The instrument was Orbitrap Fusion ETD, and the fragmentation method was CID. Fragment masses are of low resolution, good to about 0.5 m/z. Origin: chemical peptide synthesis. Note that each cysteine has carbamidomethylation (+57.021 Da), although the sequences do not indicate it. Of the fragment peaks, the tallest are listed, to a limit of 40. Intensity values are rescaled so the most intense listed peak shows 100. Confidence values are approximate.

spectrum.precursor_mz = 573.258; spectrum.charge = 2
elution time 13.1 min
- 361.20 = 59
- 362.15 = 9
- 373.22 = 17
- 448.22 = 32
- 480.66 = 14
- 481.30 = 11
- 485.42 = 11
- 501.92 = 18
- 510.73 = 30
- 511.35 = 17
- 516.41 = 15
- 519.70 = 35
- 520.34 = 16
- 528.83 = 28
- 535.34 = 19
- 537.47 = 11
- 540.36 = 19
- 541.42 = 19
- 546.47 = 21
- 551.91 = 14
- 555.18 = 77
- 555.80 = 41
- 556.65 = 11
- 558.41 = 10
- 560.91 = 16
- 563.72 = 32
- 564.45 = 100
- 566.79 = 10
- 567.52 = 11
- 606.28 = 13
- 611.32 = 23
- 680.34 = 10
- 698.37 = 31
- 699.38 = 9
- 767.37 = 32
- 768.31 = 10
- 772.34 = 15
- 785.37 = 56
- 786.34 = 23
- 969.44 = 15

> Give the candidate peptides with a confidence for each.
TDHSVASSPSSA [0.99]

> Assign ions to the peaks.
y4 (361.20), y5 (448.22), y6 (535.34), y7 (606.28), b5 (540.36), b6 (611.32), b7 (698.37), b8 (785.37), b10 (969.44), b10^2 (485.42), b7-H2O (680.34), b8-H2O (767.37), p-H2O^2 (564.45), y4 isotope (362.15), b7 isotope (699.38), b8-H2O isotope (768.31), b8 isotope (786.34)

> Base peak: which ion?
Identity of m/z 564.45: p-H2O^2 - the whole peptide after loss of water.

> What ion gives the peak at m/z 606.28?
Peak at m/z 606.28, assigned y7: the last 7 residues (ASSPSSA), charge 1+.

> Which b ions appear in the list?
b5, b6, b7, b8 and b10.